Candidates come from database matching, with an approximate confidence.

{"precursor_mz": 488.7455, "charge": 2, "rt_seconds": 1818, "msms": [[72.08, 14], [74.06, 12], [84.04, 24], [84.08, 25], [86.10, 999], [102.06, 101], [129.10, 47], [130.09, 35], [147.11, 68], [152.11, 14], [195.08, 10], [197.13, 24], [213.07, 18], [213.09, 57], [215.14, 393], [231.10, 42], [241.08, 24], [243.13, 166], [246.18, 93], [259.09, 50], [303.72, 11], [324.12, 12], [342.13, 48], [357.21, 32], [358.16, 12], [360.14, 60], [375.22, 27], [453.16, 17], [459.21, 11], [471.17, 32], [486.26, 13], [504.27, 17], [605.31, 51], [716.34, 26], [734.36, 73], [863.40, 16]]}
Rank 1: LEETEEVK, 0.99
Modified residues: none
Formula: C41H69N9O18
Theoretical neutral mass: 975.4761 Da
Precursor error: +0.4 ppm
Explained intensity: 93%
Bond coverage: 7 of 7
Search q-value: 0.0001
What each peak is: 86.10: imm(L/I), 215.14: a2, 243.13: b2, 102.06: imm(E), 246.18: y2, 734.36: y6, 147.11: y1, 360.14: EET internal, 605.31: y5, 259.09: EE internal, 342.13: EET-H2O internal, 129.10: y1-H2O, 231.10: ET internal, 130.09: y1-NH3, 357.21: y3-H2O, 375.22: y3, 716.34: y6-H2O, 84.08: imm(K-NH3), 84.04: imm(E-H2O), 241.08: EE-H2O internal, 504.27: y4, 863.40: y7, 72.08: imm(V), 486.26: y4-H2O, 358.16: EEV internal, 74.06: imm(T), 459.21: TEEV internal

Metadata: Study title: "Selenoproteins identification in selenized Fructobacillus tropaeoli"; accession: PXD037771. In terms of species, the sample is from Fructobacillus tropaeoli. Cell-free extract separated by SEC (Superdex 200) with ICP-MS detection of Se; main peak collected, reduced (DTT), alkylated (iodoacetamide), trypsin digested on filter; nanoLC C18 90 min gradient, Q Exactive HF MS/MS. Recorded for this sample: strain: CRL 2034; material: cell-free extract; medium: MRSf; time: 24 h growth; extract: size-exclusion chromatography selenium peak fraction, trypsin digest. The protease used was trypsin. Fragmentation: HCD; instrument: Q Exactive HF.